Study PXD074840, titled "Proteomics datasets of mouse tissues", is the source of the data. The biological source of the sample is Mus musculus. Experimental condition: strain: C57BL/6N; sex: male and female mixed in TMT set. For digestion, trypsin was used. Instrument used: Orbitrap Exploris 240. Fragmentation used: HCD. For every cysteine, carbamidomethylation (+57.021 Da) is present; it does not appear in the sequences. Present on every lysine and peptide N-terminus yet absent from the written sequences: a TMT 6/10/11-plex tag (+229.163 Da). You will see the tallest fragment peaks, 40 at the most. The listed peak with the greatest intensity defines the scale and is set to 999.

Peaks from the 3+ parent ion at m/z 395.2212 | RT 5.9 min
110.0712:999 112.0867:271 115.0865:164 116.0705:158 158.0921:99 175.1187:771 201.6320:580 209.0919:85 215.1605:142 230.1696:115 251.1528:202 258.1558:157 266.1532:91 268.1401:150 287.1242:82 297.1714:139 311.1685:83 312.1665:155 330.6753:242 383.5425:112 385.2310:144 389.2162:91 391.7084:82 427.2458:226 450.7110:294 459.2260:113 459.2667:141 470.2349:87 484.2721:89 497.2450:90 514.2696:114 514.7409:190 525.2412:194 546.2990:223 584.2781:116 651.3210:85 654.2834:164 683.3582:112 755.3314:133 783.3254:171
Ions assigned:
mz,ion
175.1187,y1 +R
459.2667,y4 +GVQ
546.2990,y5 +S
683.3582,y6 +H
251.1528,b2²⁺ +RD
391.7084,b5²⁺ +HSG
158.0921,y1-NH3
484.2721,b2-NH3
311.1685,b3-NH3²⁺
389.2162,precursor-H2O³⁺
110.0712,immonium H
112.0867,immonium R-NH3
230.1696,whole tag
Matches:
  RDHSGVQR (0.99)
Modified residues: only the fixed ones; Monoisotopic mass: 1182.6421 Da; Error: -0.2 ppm; Bonds covered: 5 of 7; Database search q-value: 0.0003; Taxon: Mus musculus; Residues whose order the peaks leave open: R1-D2, V6-Q7